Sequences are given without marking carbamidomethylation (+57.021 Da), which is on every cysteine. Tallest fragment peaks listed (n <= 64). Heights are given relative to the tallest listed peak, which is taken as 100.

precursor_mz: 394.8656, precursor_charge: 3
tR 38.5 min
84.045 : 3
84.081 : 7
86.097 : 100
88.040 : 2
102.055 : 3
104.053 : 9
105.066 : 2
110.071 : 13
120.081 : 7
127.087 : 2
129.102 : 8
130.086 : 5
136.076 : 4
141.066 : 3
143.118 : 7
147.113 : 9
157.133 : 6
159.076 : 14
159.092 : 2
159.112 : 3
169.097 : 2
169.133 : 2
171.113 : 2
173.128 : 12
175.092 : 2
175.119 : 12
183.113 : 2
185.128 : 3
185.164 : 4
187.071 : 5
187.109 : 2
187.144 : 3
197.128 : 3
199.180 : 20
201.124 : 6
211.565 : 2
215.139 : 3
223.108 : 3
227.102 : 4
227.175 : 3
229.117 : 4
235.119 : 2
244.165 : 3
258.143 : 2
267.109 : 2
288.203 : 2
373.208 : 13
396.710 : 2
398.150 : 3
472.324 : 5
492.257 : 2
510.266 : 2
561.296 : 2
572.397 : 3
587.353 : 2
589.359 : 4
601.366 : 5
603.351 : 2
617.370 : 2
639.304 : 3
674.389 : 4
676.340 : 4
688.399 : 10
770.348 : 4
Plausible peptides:
* LIDAMEHPEK, 75%
* LLDAMEHPEK, 20%
The I/L forms fit the peaks equally well.
Observed mass: 1181.575 Da
Identified fragments, taking the likeliest candidate:
Imm-L/I 86.097
a2 199.180
internal DA-CO 159.076
Imm-H 110.071
y3 373.208
y1 147.113
Imm-M 104.053
y1-H2O 129.102
Imm-K-NH3 84.081
internal ID-CO 201.124
y1-NH3 130.086
internal DA 187.071
y6 770.348
internal PE 227.102
internal ID 229.117
y5 639.304
Imm-E-H2O 84.045
internal MEH 398.150
b2 227.175
Imm-E 102.055
y4-H2O 492.257
y2-H2O 258.143
y3^2+ 187.109
y4 510.266
Imm-D 88.040
internal HP 235.119
internal EH 267.109

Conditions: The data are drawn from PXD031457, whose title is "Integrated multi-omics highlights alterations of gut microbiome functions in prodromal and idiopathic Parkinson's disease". Conditions of this sample: organism: human gut metagenome; material: feces. The proteins had been digested by trypsin. Instrument: Q Exactive HF.